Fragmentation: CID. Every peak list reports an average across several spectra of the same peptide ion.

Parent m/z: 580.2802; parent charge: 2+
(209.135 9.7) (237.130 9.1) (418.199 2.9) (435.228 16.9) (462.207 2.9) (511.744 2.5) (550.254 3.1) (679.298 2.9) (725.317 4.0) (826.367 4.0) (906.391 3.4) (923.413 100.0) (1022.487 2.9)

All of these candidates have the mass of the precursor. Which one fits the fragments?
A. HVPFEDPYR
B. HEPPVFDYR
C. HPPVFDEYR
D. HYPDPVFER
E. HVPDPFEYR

A - HVPFEDPYR. Matched b and y ion counts: 10 for A, 2 for B, 2 for C, 2 for D and 6 for E.

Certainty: 0.99
What each peak is:
y3: 435.228
y4: 550.254
y5: 679.298
y6: 826.367
y7: 923.413
y7(2+): 462.207
y8: 1022.487
y8(2+): 511.744
b2: 237.130
b6: 725.317
y3-17: 418.199
y7-17: 906.391
a2: 209.135